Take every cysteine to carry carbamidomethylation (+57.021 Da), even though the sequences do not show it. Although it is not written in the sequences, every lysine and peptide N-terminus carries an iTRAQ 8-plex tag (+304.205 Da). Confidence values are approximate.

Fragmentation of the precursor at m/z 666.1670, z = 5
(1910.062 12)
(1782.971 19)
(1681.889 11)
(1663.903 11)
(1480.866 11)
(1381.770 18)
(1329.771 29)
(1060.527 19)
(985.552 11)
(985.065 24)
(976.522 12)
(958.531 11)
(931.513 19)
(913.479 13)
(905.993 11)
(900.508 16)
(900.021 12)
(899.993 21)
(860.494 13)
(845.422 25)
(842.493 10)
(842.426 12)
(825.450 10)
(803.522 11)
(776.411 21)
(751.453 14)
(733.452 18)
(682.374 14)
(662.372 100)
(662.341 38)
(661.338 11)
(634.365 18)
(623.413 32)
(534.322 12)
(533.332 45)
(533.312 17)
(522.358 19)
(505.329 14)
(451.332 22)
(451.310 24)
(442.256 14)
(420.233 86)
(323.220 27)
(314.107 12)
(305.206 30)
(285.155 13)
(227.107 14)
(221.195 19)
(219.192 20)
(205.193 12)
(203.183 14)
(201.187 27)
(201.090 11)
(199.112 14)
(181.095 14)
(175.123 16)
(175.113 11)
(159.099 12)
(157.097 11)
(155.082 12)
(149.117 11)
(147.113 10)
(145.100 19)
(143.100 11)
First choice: DLEPTAEAGAVGLPESRPETAQPVKR
Confidence in the match: 90%
PTMs: only the fixed ones
Calculated mass: 3325.8091 Da
Precursor mass error: -3.2 ppm
Matched intensity: 33%
Cleavages seen: 9 of 25
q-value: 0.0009
Protein: ASPSCR1 tether for SLC2A4, UBX domain containing (ASPSCR1, A0ABI7Y162)
Position in protein: 478-503
Precursor neutral mass: 3325.799 Da
What each peak is:
(1910.062 12) "?"
(1782.971 19) "?"
(1681.889 11) "?"
(1663.903 11) "?"
(1480.866 11) "?"
(1381.770 18) "?"
(1329.771 29) "y9"
(1060.527 19) "b7"
(985.552 11) "?"
(985.065 24) "y15 2+"
(976.522 12) "?"
(958.531 11) "?"
(931.513 19) "b6"
(913.479 13) "b6-H2O"
(905.993 11) "?"
(900.508 16) "?"
(900.021 12) "y13 2+"
(899.993 21) "?"
(860.494 13) "?"
(845.422 25) "?"
(842.493 10) "y12-H2O 2+"
(842.426 12) "?"
(825.450 10) "?"
(803.522 11) "?"
(776.411 21) "?"
(751.453 14) "?"
(733.452 18) "?"
(682.374 14) "?"
(662.372 100) "b3"
(662.341 38) "?"
(661.338 11) "?"
(634.365 18) "a3"
(623.413 32) "?"
(534.322 12) "?"
(533.332 45) "b2"
(533.312 17) "?"
(522.358 19) "?"
(505.329 14) "a2"
(451.332 22) "?"
(451.310 24) "?"
(442.256 14) "?"
(420.233 86) "b1"
(323.220 27) "?"
(314.107 12) "?"
(305.206 30) "?"
(285.155 13) "?"
(227.107 14) "?"
(221.195 19) "?"
(219.192 20) "?"
(205.193 12) "?"
(203.183 14) "?"
(201.187 27) "?"
(201.090 11) "?"
(199.112 14) "?"
(181.095 14) "?"
(175.123 16) "y1"
(175.113 11) "?"
(159.099 12) "?"
(157.097 11) "?"
(155.082 12) "?"
(149.117 11) "?"
(147.113 10) "?"
(145.100 19) "?"
(143.100 11) "?"

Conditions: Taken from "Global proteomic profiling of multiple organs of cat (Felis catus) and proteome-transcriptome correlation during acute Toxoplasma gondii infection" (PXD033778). Species of origin: Felis catus. Experimental condition: time: 7 days post-infection. Enzyme used for proteolysis: trypsin. Spectra from TripleTOF 5600.